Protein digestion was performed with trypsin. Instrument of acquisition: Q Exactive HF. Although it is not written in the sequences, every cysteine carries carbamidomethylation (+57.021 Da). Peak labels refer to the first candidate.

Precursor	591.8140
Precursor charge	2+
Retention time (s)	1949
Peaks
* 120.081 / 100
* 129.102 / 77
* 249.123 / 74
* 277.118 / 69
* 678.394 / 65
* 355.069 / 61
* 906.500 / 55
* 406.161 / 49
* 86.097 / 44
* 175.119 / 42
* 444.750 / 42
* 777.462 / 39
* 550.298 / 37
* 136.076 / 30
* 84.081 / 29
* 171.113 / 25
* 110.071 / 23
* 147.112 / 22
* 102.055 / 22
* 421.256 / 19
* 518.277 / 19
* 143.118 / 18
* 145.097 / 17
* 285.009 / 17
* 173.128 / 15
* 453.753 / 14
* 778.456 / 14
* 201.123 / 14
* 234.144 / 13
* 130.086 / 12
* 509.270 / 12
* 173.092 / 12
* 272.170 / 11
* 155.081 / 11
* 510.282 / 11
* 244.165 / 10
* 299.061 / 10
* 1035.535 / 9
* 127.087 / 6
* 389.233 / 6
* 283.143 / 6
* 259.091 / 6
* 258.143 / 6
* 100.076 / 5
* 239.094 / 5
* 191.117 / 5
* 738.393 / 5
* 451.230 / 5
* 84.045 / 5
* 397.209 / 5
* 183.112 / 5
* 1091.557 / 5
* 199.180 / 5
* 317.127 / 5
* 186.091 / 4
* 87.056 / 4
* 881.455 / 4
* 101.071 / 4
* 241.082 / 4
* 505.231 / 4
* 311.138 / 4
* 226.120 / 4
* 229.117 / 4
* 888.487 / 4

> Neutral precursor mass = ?
Neutral mass = 2 × (m/z − 1.00728) = 1181.613 Da.

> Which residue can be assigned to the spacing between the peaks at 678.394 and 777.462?
The gap comes to 99.068. The residue that fits is valine (V), residue mass 99.068.

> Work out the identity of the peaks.
ion	m/z
y1	175.119
y3	421.256
y4	550.298
y5	678.394
y6	777.462
y6^2	389.233
y7	906.500
y7^2	453.753
y8	1035.535
y8^2	518.277
b2	277.118
b3	406.161
b4	505.231
y7-H2O	888.487
y7-H2O^2	444.750
y8-H2O^2	509.270
a2	249.123
int(EV-CO)	201.123
int(EV)	229.117
int(EE-H2O)	241.082
int(KE)	258.143
int(EE)	259.091
immonium E-H2O	84.045
immonium K-NH3	84.081
immonium E	102.055
immonium F	120.081

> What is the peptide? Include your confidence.
FEEVKEFVR (confidence 99%)

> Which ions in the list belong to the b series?
b2, b3 and b4.